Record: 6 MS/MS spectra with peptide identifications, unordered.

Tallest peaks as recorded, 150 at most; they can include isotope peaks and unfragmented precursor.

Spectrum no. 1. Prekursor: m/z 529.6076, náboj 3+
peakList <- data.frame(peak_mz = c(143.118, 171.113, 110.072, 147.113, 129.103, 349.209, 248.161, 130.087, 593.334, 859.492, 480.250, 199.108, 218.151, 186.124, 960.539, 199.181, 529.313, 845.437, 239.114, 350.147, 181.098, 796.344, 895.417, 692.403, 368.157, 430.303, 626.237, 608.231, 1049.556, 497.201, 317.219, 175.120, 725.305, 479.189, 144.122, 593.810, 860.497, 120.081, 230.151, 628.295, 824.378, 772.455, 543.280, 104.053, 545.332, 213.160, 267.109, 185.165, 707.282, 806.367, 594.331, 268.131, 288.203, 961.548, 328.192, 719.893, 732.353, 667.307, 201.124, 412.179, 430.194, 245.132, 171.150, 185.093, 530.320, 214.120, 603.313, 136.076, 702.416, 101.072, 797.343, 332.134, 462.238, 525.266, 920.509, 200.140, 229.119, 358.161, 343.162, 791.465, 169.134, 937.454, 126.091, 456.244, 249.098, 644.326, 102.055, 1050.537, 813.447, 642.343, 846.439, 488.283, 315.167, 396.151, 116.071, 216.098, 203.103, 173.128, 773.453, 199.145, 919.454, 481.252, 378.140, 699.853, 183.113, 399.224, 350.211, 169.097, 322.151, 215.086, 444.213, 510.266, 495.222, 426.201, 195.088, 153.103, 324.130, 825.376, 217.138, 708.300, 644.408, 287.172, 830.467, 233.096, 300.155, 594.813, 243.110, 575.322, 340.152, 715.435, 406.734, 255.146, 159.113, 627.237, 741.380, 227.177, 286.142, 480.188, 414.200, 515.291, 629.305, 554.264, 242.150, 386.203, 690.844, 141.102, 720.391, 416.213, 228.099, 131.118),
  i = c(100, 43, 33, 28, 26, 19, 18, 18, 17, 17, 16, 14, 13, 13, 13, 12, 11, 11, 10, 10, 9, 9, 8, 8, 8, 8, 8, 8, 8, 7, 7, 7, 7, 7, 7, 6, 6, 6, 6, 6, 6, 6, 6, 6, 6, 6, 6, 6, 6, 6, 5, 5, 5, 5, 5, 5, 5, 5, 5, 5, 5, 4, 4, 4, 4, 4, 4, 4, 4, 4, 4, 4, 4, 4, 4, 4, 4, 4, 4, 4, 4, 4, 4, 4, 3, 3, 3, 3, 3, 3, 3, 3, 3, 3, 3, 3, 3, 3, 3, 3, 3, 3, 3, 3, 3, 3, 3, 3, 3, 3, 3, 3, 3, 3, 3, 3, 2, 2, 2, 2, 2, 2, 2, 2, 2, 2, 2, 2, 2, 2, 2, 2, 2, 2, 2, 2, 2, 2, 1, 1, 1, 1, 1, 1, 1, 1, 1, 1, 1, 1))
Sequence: GIETHEEVVLMTTK
Chance of being right: 99%
Alternative assignments: none found
Theoretical neutral mass: 1585.8022 Da
Matched intensity: 55%
Protein: H/ACA ribonucleoprotein complex subunit CBF5 (NCU01290, Q1K6T3)
Residues: 299-312
Assigned peaks: a2 (143.118) | b2 (171.113) | immonium H (110.072) | y1 (147.113) | y1-H2O (129.103) | y3 (349.209) | y2 (248.161) | y1-NH3 (130.087) | y5 (593.334) | y4 (480.250) | TH internal (239.114) | ETH-H2O internal (350.147) | b7 (796.344) | b8 (895.417) | y6 (692.403) | ETH internal (368.157) | y9 (1049.556) | ETHE internal (497.201) | a2 isotope (144.122) | y10^2 (593.810) | y2-H2O (230.151) | immonium M (104.053) | VL internal (213.160) | HE internal (267.109) | VL-CO internal (185.165) | b6 (667.307) | EV-CO internal (201.124) | LM internal (245.132) | VV-CO internal (171.150) | TT-H2O internal (185.093) | b7 isotope (797.343) | y4-H2O (462.238) | y8 (920.509) | EV internal (229.119) | EEV internal (358.161) | y7 (791.465) | HE-H2O internal (249.098) | immonium E (102.055) | HEE internal (396.151) | y2-NH3^2 (116.071) | TT internal (203.103) | VV internal (199.145) | y4 isotope (481.252) | HEE-H2O internal (378.140) | y12-H2O^2 (699.853) | y3 isotope (350.211) | MT-H2O internal (215.086) | HEEV internal (495.222) | b2-H2O (153.103) | LM-CO internal (217.138) | MT internal (233.096) | b3 (300.155) | y5-H2O (575.322) | EEV-H2O internal (340.152)

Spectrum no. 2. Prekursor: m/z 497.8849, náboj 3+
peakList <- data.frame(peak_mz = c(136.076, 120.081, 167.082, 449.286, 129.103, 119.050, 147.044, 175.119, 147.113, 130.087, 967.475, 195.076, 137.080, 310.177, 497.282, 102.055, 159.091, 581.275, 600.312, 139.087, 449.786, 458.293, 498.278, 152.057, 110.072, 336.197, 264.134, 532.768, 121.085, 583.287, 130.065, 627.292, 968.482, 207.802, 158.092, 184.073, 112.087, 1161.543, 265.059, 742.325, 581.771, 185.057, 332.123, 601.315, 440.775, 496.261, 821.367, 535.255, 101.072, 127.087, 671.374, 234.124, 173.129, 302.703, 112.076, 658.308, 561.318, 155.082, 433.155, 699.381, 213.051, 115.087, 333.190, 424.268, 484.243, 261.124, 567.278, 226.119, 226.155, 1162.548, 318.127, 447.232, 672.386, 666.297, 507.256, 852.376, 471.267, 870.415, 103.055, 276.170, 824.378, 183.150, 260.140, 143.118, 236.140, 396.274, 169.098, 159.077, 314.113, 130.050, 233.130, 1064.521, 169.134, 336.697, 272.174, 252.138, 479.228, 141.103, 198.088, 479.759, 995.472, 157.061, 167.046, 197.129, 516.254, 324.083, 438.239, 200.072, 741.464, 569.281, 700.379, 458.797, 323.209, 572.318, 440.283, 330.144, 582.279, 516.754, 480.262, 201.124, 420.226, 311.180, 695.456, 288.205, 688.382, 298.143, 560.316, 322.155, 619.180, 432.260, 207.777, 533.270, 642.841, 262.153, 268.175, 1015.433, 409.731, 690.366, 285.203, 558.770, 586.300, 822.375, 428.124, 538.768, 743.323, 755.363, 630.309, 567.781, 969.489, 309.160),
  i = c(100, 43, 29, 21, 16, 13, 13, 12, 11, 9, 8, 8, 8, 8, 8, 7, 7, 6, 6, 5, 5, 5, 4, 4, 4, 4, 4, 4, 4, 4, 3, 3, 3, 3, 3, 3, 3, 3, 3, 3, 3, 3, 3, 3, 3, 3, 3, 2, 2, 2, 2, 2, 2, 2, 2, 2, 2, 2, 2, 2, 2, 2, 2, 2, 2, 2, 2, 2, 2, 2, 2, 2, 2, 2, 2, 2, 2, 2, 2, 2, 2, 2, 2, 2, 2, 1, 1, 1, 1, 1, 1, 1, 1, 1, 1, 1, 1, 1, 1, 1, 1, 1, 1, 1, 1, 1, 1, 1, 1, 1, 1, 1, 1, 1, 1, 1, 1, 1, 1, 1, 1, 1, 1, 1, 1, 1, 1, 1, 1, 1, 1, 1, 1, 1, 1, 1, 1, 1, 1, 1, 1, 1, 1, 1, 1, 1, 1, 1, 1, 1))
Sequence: YPS[Phospho]PPKDMWYK
Chance of being right: 99%
Alternative assignments: none found
Theoretical neutral mass: 1490.6305 Da
Matched intensity: 37%
Protein: Glycogenin (gnn, V5ILS6)
Residues: 350-360
Assigned peaks: immonium Y (136.076) | y1-H2O (129.103) | y1 (147.113) | y1-NH3 (130.087) | y7 (967.475) | immonium Y isotope (137.080) | y2 (310.177) | immonium W (159.091) | y8^2 (532.768) | y4 (627.292) | y7 isotope (968.482) | y5 (742.325) | y3 (496.261) | PKDMWY internal (821.367) | PKDMW internal (658.308) | DMW internal (433.155) | y7^2 (484.243) | b2 (261.124) | y9-H3PO4^2 (567.278) | y6 (870.415) | a2 (233.130) | y8 (1064.521) | y3-NH3 (479.228) | PPKD internal (438.239) | PPKDM internal (569.281) | PPK internal (323.209) | b3-H3PO4 (330.144) | y2 isotope (311.180) | y8^2 isotope (533.270) | PKDMWY internal isotope (822.375) | b3 (428.124) | y5 isotope (743.323) | y9-H3PO4^2 isotope (567.781) | y7 2nd isotope (969.489)

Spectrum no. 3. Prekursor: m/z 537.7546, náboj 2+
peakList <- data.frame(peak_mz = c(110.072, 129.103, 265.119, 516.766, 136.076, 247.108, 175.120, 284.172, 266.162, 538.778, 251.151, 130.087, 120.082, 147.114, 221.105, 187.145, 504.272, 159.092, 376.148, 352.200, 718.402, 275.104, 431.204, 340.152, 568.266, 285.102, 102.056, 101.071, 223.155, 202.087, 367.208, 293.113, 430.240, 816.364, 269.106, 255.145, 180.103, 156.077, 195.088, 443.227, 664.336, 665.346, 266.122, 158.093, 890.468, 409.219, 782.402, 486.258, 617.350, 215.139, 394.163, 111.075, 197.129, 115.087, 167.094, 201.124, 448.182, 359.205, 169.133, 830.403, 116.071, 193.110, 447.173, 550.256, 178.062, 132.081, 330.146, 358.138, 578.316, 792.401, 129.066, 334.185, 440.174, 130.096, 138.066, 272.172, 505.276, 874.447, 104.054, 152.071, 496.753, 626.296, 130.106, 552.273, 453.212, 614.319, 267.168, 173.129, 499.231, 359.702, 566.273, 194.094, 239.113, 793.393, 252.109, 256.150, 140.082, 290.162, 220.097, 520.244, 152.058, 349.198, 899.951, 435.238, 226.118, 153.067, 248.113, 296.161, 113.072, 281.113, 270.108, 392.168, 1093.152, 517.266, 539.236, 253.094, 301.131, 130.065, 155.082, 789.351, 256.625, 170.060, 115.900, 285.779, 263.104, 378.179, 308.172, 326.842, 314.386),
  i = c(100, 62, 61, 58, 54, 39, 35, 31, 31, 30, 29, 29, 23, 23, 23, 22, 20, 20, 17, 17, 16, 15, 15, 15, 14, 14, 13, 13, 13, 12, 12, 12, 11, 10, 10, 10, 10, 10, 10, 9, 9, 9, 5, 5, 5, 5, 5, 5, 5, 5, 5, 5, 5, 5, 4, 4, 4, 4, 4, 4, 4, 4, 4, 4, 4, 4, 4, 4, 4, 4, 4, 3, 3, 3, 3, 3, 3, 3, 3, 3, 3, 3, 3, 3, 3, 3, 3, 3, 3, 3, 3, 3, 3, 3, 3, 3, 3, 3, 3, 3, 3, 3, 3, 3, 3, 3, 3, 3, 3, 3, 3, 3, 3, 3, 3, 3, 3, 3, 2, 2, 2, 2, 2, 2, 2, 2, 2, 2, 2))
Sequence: EYTIHM[Oxidation]HK
Chance of being right: 99%
Alternative assignments: none found
Theoretical neutral mass: 1073.4964 Da
Matched intensity: 47%
Protein: 60s ribosomal protein (NCU08344, Q7RW15)
Residues: 22-29
Assigned peaks: immonium H (110.072) | y1-H2O (129.103) | a2 (265.119) | immonium Y (136.076) | y2 (284.172) | y2-H2O (266.162) | y1-NH3 (130.087) | y1 (147.114) | y4-CH4SO (504.272) | b3-H2O (376.148) | TIH internal (352.200) | y6-CH4SO (718.402) | b2-H2O (275.104) | y3 (431.204) | y4 (568.266) | a1 (102.056) | y3-CH4SO (367.208) | b2 (293.113) | y5-NH3 (664.336) | a2 isotope (266.122) | y6 (782.402) | y5-CH4SO (617.350) | b3 (394.163) | immonium H isotope (111.075) | y4-H2O (550.256) | TIH-H2O internal (334.185) | y4-CH4SO isotope (505.276) | immonium M (104.054) | b5-H2O (626.296) | y2-H2O isotope (267.168) | TIHM[Oxidation] internal (499.231)

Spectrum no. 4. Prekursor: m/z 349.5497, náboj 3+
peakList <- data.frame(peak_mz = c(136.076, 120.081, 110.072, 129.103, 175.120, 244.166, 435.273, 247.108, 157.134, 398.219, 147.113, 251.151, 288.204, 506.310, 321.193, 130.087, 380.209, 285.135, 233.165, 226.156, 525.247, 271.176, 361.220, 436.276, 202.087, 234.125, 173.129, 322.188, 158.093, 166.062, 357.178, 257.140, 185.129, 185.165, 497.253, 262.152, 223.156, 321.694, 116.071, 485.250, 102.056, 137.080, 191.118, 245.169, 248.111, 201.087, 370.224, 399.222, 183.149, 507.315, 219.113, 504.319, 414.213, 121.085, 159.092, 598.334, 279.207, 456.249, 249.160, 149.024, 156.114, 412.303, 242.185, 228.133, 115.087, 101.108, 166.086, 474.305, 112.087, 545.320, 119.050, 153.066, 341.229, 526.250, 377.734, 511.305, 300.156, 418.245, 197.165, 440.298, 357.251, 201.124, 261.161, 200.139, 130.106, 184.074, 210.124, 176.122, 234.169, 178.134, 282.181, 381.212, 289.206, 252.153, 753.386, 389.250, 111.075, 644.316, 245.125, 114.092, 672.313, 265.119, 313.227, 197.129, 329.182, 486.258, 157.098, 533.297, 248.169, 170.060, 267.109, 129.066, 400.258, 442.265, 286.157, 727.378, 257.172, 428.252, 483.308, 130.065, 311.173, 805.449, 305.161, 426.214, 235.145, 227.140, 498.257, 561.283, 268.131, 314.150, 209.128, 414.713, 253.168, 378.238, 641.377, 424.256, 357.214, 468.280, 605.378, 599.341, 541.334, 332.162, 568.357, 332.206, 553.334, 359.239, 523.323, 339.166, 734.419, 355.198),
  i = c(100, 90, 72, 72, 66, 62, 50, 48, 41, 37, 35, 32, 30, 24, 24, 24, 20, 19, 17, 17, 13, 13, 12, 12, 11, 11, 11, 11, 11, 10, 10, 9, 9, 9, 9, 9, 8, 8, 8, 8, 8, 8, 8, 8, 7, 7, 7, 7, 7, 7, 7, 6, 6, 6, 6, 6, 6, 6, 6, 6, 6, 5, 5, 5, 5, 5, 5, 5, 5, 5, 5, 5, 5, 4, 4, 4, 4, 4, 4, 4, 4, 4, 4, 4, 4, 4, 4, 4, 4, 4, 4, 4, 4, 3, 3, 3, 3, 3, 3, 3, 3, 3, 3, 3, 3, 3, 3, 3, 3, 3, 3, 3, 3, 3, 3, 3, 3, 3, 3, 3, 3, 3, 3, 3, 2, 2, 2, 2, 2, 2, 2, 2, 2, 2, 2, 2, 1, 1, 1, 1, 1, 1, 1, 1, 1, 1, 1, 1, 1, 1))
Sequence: LKAEVAFLR
Chance of being right: 99%
Alternative assignments: none found
Theoretical neutral mass: 1045.6284 Da
Matched intensity: 25%
Protein: Kinesin (NCU06832, V5IR03)
Residues: 464-472
Assigned peaks: immonium F (120.081) | y1 (175.120) | y3 (435.273) | y2 (288.204) | y4 (506.310) | b5^2 (271.176) | y3 isotope (436.276) | y1-NH3 (158.093) | immonium E (102.056) | y4 isotope (507.315) | immonium F isotope (121.085) | b2 (242.185) | immonium K (101.108) | immonium R-NH3 (112.087) | AEV internal (300.156) | y3-NH3 (418.245) | y1 isotope (176.122) | y2 isotope (289.206) | b3 (313.227) | KAE internal (329.182) | b4 (442.265) | b8-NH3^2 (428.252) | KAE-H2O internal (311.173) | y7 (805.449) | b4-H2O (424.256) | y5 (605.378) | b5 (541.334) | b5-H2O (523.323) | y6 (734.419)

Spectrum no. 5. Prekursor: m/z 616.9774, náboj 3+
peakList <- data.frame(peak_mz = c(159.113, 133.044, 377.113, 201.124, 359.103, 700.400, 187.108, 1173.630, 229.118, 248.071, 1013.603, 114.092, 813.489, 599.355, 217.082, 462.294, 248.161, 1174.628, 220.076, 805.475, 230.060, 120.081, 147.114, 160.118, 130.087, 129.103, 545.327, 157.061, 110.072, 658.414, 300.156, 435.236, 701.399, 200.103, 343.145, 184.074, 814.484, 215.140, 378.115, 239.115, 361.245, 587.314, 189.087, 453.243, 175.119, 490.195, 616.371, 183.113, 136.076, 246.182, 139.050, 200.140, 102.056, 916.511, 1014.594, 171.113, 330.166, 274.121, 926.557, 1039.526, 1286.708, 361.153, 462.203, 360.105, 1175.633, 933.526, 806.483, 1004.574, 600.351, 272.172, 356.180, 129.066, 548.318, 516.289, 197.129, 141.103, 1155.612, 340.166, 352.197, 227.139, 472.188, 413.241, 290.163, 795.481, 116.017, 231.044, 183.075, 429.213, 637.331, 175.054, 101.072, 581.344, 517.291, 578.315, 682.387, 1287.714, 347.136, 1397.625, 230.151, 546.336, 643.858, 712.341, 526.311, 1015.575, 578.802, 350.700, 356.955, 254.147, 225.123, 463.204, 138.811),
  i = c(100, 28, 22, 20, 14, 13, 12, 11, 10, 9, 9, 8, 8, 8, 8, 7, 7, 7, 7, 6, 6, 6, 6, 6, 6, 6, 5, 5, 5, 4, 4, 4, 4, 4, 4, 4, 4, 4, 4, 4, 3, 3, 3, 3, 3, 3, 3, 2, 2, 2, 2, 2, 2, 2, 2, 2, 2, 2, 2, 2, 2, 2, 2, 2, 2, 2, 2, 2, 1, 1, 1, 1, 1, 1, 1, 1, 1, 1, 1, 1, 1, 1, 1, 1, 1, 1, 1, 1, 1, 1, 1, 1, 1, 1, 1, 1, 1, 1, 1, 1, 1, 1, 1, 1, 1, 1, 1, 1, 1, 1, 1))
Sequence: SVC[Carbamidomethyl]SEIC[Carbamidomethyl]SLLTHTLTK
Chance of being right: 99%
Alternative assignments: none found
Theoretical neutral mass: 1847.9121 Da
Matched intensity: 76%
Protein: MMS19 nucleotide excision repair protein (NCU00964, Q7SGF8)
Residues: 525-540
Assigned peaks: a2 (159.113) | immonium C(cam) (133.044) | C[Carbamidomethyl]SE internal (377.113) | SL internal (201.124) | C[Carbamidomethyl]SE-H2O internal (359.103) | y6 (700.400) | b2 (187.108) | y10 (1173.630) | C[Carbamidomethyl]S internal (248.071) | y9 (1013.603) | y7 (813.489) | y5 (599.355) | SE internal (217.082) | y4 (462.294) | y2 (248.161) | y10 isotope (1174.628) | C[Carbamidomethyl]S-CO internal (220.076) | C[Carbamidomethyl]S-H2O internal (230.060) | y1 (147.114) | a2 isotope (160.118) | y1-NH3 (130.087) | y1-H2O (129.103) | immonium H (110.072) | y6 isotope (701.399) | IC[Carbamidomethyl]S-H2O internal (343.145) | LT internal (215.140) | C[Carbamidomethyl]SE internal isotope (378.115) | TH internal (239.115) | y3 (361.245) | y10^2 (587.314) | SE-CO internal (189.087) | LTHT internal (453.243) | C[Carbamidomethyl]SEI internal (490.195) | SL-H2O internal (183.113) | immonium E (102.056) | SEI internal (330.166) | IC[Carbamidomethyl] internal (274.121) | y8 (926.557) | y11 (1286.708) | IC[Carbamidomethyl]S internal (361.153) | C[Carbamidomethyl]SE-H2O internal isotope (360.105) | y10 2nd isotope (1175.633) | LT-H2O internal (197.129) | y10-H2O (1155.612) | LTH internal (352.197) | y7-H2O (795.481) | y5-H2O (581.344) | y10-H2O^2 (578.315) | y6-H2O (682.387) | y11 isotope (1287.714) | b3 (347.136) | y2-H2O (230.151) | y11^2 (643.858) | y10-NH3^2 (578.802) | y6^2 (350.700)

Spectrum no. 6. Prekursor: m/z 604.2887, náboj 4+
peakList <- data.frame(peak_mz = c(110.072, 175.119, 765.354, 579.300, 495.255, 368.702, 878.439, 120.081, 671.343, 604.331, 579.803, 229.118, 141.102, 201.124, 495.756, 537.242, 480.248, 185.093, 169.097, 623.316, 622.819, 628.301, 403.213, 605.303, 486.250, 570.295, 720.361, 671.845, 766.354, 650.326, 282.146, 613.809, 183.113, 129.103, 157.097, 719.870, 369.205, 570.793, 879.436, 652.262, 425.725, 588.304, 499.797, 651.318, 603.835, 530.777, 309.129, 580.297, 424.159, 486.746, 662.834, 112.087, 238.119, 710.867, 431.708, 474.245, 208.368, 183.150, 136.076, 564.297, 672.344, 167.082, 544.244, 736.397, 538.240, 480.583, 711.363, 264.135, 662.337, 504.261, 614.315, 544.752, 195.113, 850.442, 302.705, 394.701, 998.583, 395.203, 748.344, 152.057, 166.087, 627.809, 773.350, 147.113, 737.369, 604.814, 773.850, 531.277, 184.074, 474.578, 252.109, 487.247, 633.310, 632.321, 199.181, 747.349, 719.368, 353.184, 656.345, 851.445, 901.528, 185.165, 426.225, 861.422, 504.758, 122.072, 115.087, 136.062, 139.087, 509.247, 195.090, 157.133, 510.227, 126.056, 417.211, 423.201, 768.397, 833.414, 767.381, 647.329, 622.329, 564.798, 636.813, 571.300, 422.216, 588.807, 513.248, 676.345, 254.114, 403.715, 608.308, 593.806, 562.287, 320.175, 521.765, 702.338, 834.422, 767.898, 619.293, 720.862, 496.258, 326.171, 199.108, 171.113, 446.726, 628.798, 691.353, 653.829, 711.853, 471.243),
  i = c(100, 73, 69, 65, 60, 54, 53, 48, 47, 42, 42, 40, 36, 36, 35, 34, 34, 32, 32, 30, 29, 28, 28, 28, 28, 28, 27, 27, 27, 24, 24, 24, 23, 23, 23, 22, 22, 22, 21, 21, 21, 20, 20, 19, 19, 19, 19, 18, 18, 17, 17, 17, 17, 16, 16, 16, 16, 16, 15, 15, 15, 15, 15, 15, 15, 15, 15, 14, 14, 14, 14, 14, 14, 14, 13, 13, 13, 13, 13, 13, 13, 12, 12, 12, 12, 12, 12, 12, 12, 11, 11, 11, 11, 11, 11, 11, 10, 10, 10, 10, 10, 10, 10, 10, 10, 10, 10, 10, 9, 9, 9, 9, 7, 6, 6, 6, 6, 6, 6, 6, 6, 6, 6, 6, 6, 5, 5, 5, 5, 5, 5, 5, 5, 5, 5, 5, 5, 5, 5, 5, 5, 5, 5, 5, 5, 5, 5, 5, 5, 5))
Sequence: LDLDGHNLPPSPAPSS[Phospho]PHNGRR
Chance of being right: 95%
Alternative assignments: none found
Theoretical neutral mass: 2413.1288 Da
Matched intensity: 43%
Protein: Cystathionine beta-lyase (met-2, Q1K8G0)
Residues: 21-42
Assigned peaks: immonium H (110.072) | y1 (175.119) | b7 (765.354) | y11-H3PO4^2 (579.300) | y9-H3PO4^2 (495.255) | y6^2 (368.702) | b8 (878.439) | y13-H3PO4^2 (671.343) | y11-H3PO4^2 isotope (579.803) | b2 (229.118) | a2 (201.124) | y9-H3PO4^2 isotope (495.756) | y12-H3PO4^2 isotope (623.316) | y12-H3PO4^2 (622.819) | y7-H3PO4^2 (403.213) | y13-H3PO4^2 isotope (671.845) | b7 isotope (766.354) | PPS internal (282.146) | y14-H3PO4^2 (719.870) | y6^2 isotope (369.205) | b8 isotope (879.436) | y10-H3PO4^2 (530.777) | GHN internal (309.129) | DGHN internal (424.159) | immonium R-NH3 (112.087) | y13-H3PO4^2 2nd isotope (672.344) | y9^2 (544.244) | y6 (736.397) | PPS-H2O internal (264.135) | a8 (850.442) | y10-H3PO4^2 isotope (531.277) | b21^3 (747.349) | y6-NH3 (719.368) | PSPA internal (353.184) | a8 isotope (851.445) | LDGH internal (423.201) | GHNL internal (422.216) | y7-H3PO4^2 isotope (403.715) | PHNGR internal (562.287) | y5^2 (320.175) | y9-H3PO4^2 2nd isotope (496.258) | y8-H3PO4^2 (446.726)

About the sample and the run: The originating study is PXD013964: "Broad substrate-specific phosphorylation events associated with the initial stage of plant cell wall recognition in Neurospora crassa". Taxonomy: Neurospora crassa. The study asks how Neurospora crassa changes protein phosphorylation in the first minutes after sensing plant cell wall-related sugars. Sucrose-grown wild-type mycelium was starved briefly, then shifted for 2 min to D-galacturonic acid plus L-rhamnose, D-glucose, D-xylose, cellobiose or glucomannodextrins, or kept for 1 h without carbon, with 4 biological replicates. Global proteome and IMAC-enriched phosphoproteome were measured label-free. Proteolytic enzyme: trypsin. Data were collected on Q Exactive.